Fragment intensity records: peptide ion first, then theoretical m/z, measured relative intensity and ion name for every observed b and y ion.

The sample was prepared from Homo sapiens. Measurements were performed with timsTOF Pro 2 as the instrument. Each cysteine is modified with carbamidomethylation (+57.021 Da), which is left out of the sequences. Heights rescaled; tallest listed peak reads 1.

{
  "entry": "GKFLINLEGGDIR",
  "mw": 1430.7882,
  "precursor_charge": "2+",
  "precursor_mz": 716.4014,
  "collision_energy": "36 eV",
  "m_z": [288.203, 333.192, 446.276, 517.273, 559.360, 646.315, 673.403, 759.400, 873.442, 915.530, 972.551, 986.527, 1099.611, 1246.679, 1257.684],
  "y": [1.000, 0.200, 0.609, 0.565, 0.296, 0.122, 0.322, 0.391, 0.391, 0.104, 0.330, 0.191, 0.226, 0.391, 0.191],
  "ann": ["y2", "b3", "b4", "y5", "b5", "y6", "b6", "y7", "y8", "b8", "b9", "y9", "y10", "y11", "b12"]
}

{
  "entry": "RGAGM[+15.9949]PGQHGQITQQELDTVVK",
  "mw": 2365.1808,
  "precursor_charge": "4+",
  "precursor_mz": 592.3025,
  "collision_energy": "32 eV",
  "m_z": [342.188, 345.250, 454.711, 483.222, 530.288, 547.251, 561.324, 586.277, 603.793, 643.298, 654.317, 674.408, 701.383, 718.347, 771.357, 782.376, 803.451, 931.509, 965.437, 1093.496],
  "y": [0.365, 0.500, 0.466, 0.186, 0.398, 1.000, 0.169, 0.424, 0.636, 0.458, 0.246, 0.110, 0.525, 0.093, 0.263, 0.229, 0.288, 0.085, 0.525, 0.246],
  "ann": ["b4", "y3", "b9++", "b10++", "y9++", "b11++", "y5", "b6", "b12++", "b7", "b13++", "y6", "y12++", "b14++", "b8", "b15++", "y7", "y8", "b10", "b11"]
}

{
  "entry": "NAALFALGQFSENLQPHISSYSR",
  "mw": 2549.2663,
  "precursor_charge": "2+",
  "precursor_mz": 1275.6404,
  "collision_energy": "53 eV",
  "m_z": [257.124, 370.208, 512.246, 517.277, 599.278, 701.398, 886.478, 946.474, 1074.533],
  "y": [0.267, 0.248, 0.416, 0.119, 1.000, 0.228, 0.099, 0.208, 0.426],
  "ann": ["b3", "b4", "y4", "b5", "y5", "b7", "b9", "y8", "y9"]
}

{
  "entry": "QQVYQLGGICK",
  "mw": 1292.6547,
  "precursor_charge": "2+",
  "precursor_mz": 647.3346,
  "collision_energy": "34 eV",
  "m_z": [257.124, 307.143, 356.193, 420.228, 477.249, 519.256, 534.270, 647.315, 647.354, 760.399, 775.413, 874.442, 938.476, 1037.545, 1147.557],
  "y": [0.435, 0.557, 0.076, 0.435, 0.618, 0.076, 0.763, 0.160, 0.603, 0.076, 0.718, 0.198, 1.000, 0.229, 0.153],
  "ann": ["b2", "y2", "b3", "y3", "y4", "b4", "y5", "b5", "y6", "b6", "y7", "b8", "y8", "y9", "b10"]
}